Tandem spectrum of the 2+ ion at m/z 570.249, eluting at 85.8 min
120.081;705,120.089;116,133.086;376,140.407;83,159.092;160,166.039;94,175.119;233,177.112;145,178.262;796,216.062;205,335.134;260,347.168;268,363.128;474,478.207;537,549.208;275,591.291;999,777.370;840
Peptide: [Carbamyl]-GDFWLMGDR (very likely, 90%)
PTMs: carbamylation on the N-terminus; Theoretical neutral mass: 1138.4866 Da; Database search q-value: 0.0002; Order taken from the database: G1-D2, G7-D8
Fragment ions: y(1) 175.119, y(3) 347.168, y(4) 478.207, y(5) 591.291, y(6) 777.370, b(2) 216.062, b(3) 363.128, b(4) 549.208, a(3) 335.134, imm(F) 120.081, imm(W) 159.092

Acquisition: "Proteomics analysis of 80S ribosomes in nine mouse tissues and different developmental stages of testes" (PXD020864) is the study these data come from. Sample origin: Mus musculus. The study profiles the protein composition of 80S monosomes purified from nine adult mouse tissues to look for tissue-specific ribosome heterogeneity. It also profiles testes at 1, 2, 3 and 4 weeks after birth to follow ribosome composition during testis development. The sample: material: kidney; time: adult; extract: 80S ribosome (monosome) proteins. The proteins were cleaved with trypsin. MS/MS on Orbitrap Fusion Lumos, fragmentation by HCD.